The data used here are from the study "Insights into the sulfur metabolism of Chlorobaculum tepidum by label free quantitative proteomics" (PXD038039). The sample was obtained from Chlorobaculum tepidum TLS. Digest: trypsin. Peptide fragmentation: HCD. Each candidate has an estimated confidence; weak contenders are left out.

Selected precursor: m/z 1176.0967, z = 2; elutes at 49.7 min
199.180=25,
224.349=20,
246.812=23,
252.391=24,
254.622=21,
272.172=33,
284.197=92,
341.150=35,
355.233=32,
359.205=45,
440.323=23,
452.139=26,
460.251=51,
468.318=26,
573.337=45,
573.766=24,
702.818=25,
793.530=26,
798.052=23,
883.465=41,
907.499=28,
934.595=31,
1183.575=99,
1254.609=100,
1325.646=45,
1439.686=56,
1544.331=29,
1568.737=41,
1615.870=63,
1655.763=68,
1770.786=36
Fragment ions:
  272.172 y2
  284.197 b3
  359.205 y3
  440.323 a5
  460.251 y4
  468.318 b5
  573.337 y5
  883.465 y7
  1183.575 y10
  1254.609 y11
  1325.646 y12
  1439.686 y13
  1568.737 y14
  1655.763 y15
  1770.786 y16
Best hit: GILLALDSENAAGQDYFITSPR [almost certain, 98%]
Modifications: none
Molecular formula: C104H163N27O35
Calculated mass: 2350.1805 Da
Explained intensity: 64%
Cleavages seen: 14 of 21
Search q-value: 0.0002
Species: Chlorobaculum tepidum
Order taken from the database: G1-L3, L4-A5, G13-D15, Y16-F17, P21-R22